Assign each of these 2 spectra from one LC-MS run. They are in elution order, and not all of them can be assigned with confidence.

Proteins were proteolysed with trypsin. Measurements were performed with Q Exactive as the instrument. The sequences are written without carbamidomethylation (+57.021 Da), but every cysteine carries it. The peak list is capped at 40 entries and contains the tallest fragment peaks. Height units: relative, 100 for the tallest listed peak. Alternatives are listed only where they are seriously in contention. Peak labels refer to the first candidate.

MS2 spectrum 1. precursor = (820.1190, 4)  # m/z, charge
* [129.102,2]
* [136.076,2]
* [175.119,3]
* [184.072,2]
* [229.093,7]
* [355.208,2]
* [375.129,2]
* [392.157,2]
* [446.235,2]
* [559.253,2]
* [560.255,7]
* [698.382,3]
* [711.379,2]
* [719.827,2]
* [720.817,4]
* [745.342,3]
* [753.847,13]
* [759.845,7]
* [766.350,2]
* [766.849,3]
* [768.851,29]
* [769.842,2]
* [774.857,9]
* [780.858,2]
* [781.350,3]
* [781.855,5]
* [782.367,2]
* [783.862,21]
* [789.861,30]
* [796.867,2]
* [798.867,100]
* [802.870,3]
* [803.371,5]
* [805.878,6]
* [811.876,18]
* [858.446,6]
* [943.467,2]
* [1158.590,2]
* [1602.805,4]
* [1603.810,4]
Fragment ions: y1-H2O at 129.10; imm Y at 136.08; b2 at 229.09; y3 at 355.21; b3-NH3 at 375.13; b3 at 392.16; y6 at 711.38; y7 at 858.45; y10 at 1158.59
Sequences that fit:
* NNYSDPDNENDM[+15.9949]LHMTVLNSVFLNEHAK, probability 60%
* NNYSDPDNENDMLHM[+15.9949]TVLNSVFLNEHAK, probability 25%

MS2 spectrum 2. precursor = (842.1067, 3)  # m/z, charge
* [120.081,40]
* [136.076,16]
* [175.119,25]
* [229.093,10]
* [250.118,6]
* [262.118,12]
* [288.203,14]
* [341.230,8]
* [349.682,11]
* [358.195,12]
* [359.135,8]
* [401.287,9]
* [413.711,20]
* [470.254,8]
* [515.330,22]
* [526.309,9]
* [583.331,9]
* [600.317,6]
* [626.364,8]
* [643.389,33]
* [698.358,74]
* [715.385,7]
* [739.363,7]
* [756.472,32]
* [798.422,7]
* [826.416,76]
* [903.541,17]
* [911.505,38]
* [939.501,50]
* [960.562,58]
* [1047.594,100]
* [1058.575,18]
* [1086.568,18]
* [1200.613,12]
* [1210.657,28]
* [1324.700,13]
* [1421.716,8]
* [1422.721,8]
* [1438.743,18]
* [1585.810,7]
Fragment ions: imm F at 120.08; imm Y at 136.08; y1 at 175.12; internal NN at 229.09; internal FN at 262.12; y2 at 288.20; b3 at 341.23; b8++ at 349.68; y3 at 401.29; b9++ at 413.71; b10++ at 470.25; y4 at 515.33; b6 at 526.31; b7 at 583.33; y5-NH3 at 626.36; y5 at 643.39; b8 at 698.36; b14++ at 739.36; y6 at 756.47; a9 at 798.42; b9 at 826.42; y7 at 903.54; a10 at 911.51; b10 at 939.50; y8 at 960.56; y9 at 1047.59; a11 at 1058.58; b11 at 1086.57; b12 at 1200.61; y10 at 1210.66; y11 at 1324.70; y12-NH3 at 1421.72; y12-NH3 isotope at 1422.72; y12 at 1438.74; y13 at 1585.81
Sequences that fit:
* ALRGGAGDQLFNNYSGFLQNLIR, probability 99%
Order not fixed by the main ion series: A1-R3, G4-A6